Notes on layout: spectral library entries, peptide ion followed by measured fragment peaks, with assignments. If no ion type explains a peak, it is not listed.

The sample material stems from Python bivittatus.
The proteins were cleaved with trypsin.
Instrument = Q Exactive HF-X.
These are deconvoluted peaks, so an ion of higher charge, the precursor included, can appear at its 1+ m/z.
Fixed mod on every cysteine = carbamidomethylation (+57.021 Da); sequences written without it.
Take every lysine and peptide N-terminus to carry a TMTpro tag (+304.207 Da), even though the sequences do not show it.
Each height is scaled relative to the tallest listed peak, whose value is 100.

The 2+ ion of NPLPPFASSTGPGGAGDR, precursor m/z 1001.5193
175.119 10 [y1], 212.103 14 [internal GPG], 305.214 8 [whole tag], 347.171 3 [y3], 391.262 7 [a1], 413.218 1 [internal PPFA]
419.257 56 [b1], 516.310 18 [b2], 601.399 23 [a3], 612.367 2 [b3-17], 629.305 2 [y7], 629.394 47 [b3]
669.294 1 [y8-17], 686.321 3 [y8], 726.448 1 [b4], 787.370 2 [y9], 874.400 2 [y10], 961.432 4 [y11]
1032.470 4 [y12], 1179.538 3 [y13], 1276.591 14 [y14], 1355.633 4 [y15-18], 1356.620 5 [y15-17], 1373.644 100 [y15]
1486.729 3 [y16], 1565.760 3 [y17-18], 1583.781 35 [y17]
Posterior probability: 0.99

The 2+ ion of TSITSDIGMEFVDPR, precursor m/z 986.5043
158.092 1 [y1-17], 175.119 11 [y1], 254.161 2 [y2-18], 255.145 5 [y2-17], 272.172 100 [y2], 305.214 2 [whole tag]
406.262 4 [b1], 493.294 3 [b2], 578.383 2 [a3], 606.379 4 [b3], 707.426 3 [b4], 794.459 1 [b5]
909.485 10 [b6], 1022.569 4 [b7], 1063.525 3 [y9], 1079.591 3 [b8], 1210.632 2 [b9], 1339.675 3 [b10]
1486.743 1 [b11], 1700.838 10 [b13], 1972.000 11 [parent]
Posterior probability: 0.99

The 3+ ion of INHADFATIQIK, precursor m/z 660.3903
110.072 31 [immonium H], 120.081 5 [immonium F], 187.144 4 [internal TI-28], 197.129 4 [internal TI-18], 214.155 1 [internal IQ-28], 215.139 1 [internal TI]
235.108 1 [internal DF-28], 242.150 2 [internal IQ], 263.103 1 [internal DF], 305.214 9 [whole tag], 324.130 2 [internal HAD], 326.691 2 [b3-17^2+]
334.140 1 [internal ADF], 343.198 1 [internal TIQ], 390.304 2 [a1], 418.299 7 [b1], 451.320 44 [y1], 528.284 1 [b7-18^2+]
532.342 26 [b2], 564.404 27 [y2], 641.405 10 [a3], 669.400 41 [b3], 674.452 7 [y3-18], 675.436 12 [y3-17]
692.463 18 [y3], 712.442 3 [a4], 740.437 19 [b4], 805.547 8 [y4], 838.437 9 [b5-17], 855.464 100 [b5]
906.595 5 [y5], 974.538 23 [a6], 977.634 2 [y6], 985.507 1 [b6-17], 1002.533 34 [b6], 1045.576 1 [a7]
1056.543 2 [b7-17], 1073.570 26 [b7], 1146.623 2 [a8], 1156.607 52 [b8-18], 1174.617 6 [b8], 1269.688 2 [b9-18]
Posterior probability: 0.99

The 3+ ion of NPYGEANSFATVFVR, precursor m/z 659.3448
120.081 12 [immonium F], 136.076 5 [immonium Y], 158.092 2 [y1-17], 159.076 2 [internal GE-28], 173.129 1 [internal TV-28], 174.087 1 [internal NS-28]
175.119 13 [y1], 184.071 1 [internal NS-18], 186.087 4 [internal AN], 187.071 11 [internal GE], 201.123 3 [internal TV], 202.082 3 [internal NS]
207.113 3 [internal SF-28], 219.149 2 [internal VF-28], 235.107 1 [internal SF], 247.144 2 [internal VF], 255.109 2 [internal ANS-18], 257.160 3 [y2-17]
273.119 2 [internal ANS], 274.187 2 [y2], 305.214 5 [whole tag], 318.145 2 [internal PYG], 320.160 1 [internal FAT], 391.262 4 [a1]
404.229 4 [y3-17], 419.256 100 [b1], 447.187 2 [internal PYGE], 516.310 15 [b2], 520.324 6 [y4], 621.372 19 [y5]
651.378 24 [a3], 662.347 1 [b3-17], 674.397 2 [y6-18], 679.373 29 [b3], 692.409 32 [y6], 736.394 30 [b4]
837.443 3 [a5], 839.477 22 [y7], 865.437 26 [b5], 908.490 3 [y8-18], 926.509 8 [y8], 936.475 8 [b6]
1023.532 9 [y9-17], 1040.552 20 [y9], 1050.514 3 [b7], 1094.566 5 [y10-17], 1111.588 8 [y10], 1119.537 5 [b8-18]
1137.547 5 [b8], 1223.612 1 [y11-17], 1240.629 1 [y11], 1280.630 7 [y12-17], 1297.652 8 [y12]
Posterior probability: 0.99

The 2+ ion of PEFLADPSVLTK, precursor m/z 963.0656
120.081 4 [immonium F], 185.092 2 [internal PS], 266.150 2 [internal PSV-18], 284.161 2 [internal PSV], 305.214 21 [whole tag], 397.245 1 [internal PSVL]
451.320 33 [y1], 503.316 4 [a2], 531.310 24 [b2], 552.368 24 [y2], 650.383 9 [a3], 665.452 22 [y3]
678.378 31 [b3], 763.469 6 [a4], 764.520 7 [y4], 791.464 30 [b4], 851.552 4 [y5], 862.500 22 [b5]
930.594 6 [y6-18], 948.605 100 [y6], 959.522 2 [b6-18], 977.526 89 [b6], 1063.632 12 [y7], 1134.671 11 [y8]
1143.601 2 [b8-18], 1161.610 6 [b8], 1232.684 2 [a9], 1242.669 4 [b9-18], 1247.756 5 [y9], 1260.678 6 [b9]
1373.763 5 [b10], 1394.823 3 [y10], 1925.123 67 [parent]
Posterior probability: 0.99

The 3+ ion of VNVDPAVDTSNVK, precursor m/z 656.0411
141.102 7 [internal PA-28], 169.097 15 [internal PA], 171.076 2 [internal TS-18], 185.092 2 [internal DP-28], 186.124 3 [internal NV-28], 187.108 1 [internal VD-28]
189.087 3 [internal TS], 199.071 2 [internal DT-18], 202.082 3 [internal SN], 213.087 1 [internal DP], 214.119 1 [internal NV], 215.103 4 [internal VD]
217.082 4 [internal DT], 268.166 4 [internal PAV], 284.123 4 [internal DPA], 298.140 2 [internal VDT-18], 305.214 9 [whole tag], 316.150 1 [internal VDT]
329.145 1 [internal NVD], 376.288 3 [a1], 383.192 14 [internal VDPA], 404.283 14 [b1], 451.320 59 [y1], 518.326 17 [b2]
550.389 15 [y2], 589.401 4 [a3], 617.395 18 [b3], 647.405 3 [y3-17], 664.432 12 [y3], 715.392 3 [b4-17]
732.422 100 [b4], 751.464 11 [y4], 829.474 23 [b5], 835.484 2 [y5-17], 852.512 5 [y5], 872.516 4 [a6]
900.511 34 [b6], 949.529 2 [y6-18], 950.513 3 [y6-17], 967.538 7 [y6], 971.584 1 [a7], 999.580 8 [b7]
1066.610 1 [y7], 1114.605 4 [b8]
Posterior probability: 0.99